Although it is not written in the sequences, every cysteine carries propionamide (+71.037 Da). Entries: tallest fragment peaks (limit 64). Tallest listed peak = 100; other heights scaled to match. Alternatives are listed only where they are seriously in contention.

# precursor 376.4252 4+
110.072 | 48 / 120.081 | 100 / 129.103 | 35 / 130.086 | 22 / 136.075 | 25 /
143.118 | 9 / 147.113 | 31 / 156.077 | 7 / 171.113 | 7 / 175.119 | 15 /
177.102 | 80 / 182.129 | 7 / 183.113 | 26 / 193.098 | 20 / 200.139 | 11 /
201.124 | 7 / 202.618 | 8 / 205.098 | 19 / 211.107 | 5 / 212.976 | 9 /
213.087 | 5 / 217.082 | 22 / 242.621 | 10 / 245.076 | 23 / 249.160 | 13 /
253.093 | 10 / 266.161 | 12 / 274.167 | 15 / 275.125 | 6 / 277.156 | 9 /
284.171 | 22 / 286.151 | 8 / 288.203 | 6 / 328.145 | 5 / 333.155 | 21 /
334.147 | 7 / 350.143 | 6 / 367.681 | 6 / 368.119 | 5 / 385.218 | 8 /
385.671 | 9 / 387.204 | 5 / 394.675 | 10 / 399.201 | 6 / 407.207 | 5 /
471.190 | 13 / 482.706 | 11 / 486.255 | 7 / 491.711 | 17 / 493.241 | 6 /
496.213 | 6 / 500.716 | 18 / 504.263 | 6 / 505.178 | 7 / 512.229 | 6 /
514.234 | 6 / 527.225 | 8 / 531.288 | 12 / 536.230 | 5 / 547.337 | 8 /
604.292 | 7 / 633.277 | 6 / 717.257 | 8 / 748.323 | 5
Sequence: GFQVAPDHHN[Deamidated]DHK
Assignment confidence: 98%
Monoisotopic mass: 1501.6698 Da | Organism: Bos taurus | Neutral mass: 1501.672 Da
Marked peaks:
110.072 | 48 (imm(H)) / 120.081 | 100 (imm(F)) / 129.103 | 35 (y1-H2O) / 130.086 | 22 (y1-NH3) / 136.075 | 25 (n/a) /
143.118 | 9 (int(VA-CO)) / 147.113 | 31 (y1) / 156.077 | 7 (n/a) / 171.113 | 7 (int(VA)) / 175.119 | 15 (n/a) /
177.102 | 80 (a2) / 182.129 | 7 (n/a) / 183.113 | 26 (n/a) / 193.098 | 20 (n/a) / 200.139 | 11 (n/a) /
201.124 | 7 (n/a) / 202.618 | 8 (n/a) / 205.098 | 19 (b2) / 211.107 | 5 (n/a) / 212.976 | 9 (n/a) /
213.087 | 5 (int(PD)) / 217.082 | 22 (n/a) / 242.621 | 10 (n/a) / 245.076 | 23 (n/a) / 249.160 | 13 (n/a) /
253.093 | 10 (int(DH)) / 266.161 | 12 (y2-H2O) / 274.167 | 15 (n/a) / 275.125 | 6 (int(HH)) / 277.156 | 9 (n/a) /
284.171 | 22 (y2) / 286.151 | 8 (n/a) / 288.203 | 6 (n/a) / 328.145 | 5 (n/a) / 333.155 | 21 (b3) /
334.147 | 7 (y8 3+) / 350.143 | 6 (int(PDH)) / 367.681 | 6 (n/a) / 368.119 | 5 (int(HN[Deamidated]D)) / 385.218 | 8 (n/a) /
385.671 | 9 (y6-H2O 2+) / 387.204 | 5 (n/a) / 394.675 | 10 (y6 2+) / 399.201 | 6 (y3) / 407.207 | 5 (n/a) /
471.190 | 13 (n/a) / 482.706 | 11 (n/a) / 486.255 | 7 (n/a) / 491.711 | 17 (y8-H2O 2+) / 493.241 | 6 (n/a) /
496.213 | 6 (y4-H2O) / 500.716 | 18 (y8 2+) / 504.263 | 6 (n/a) / 505.178 | 7 (int(DHHN[Deamidated])) / 512.229 | 6 (n/a) /
514.234 | 6 (y4) / 527.225 | 8 (y9-H2O 2+) / 531.288 | 12 (n/a) / 536.230 | 5 (y9 2+) / 547.337 | 8 (n/a) /
604.292 | 7 (n/a) / 633.277 | 6 (y5-H2O) / 717.257 | 8 (int(PDHHN[Deamidated]D)) / 748.323 | 5 (n/a)

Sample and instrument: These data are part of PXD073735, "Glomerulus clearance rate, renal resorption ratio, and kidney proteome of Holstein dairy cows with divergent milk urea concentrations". organism=Bos taurus. Protein cleavage by trypsin. The data come from Q Exactive HF.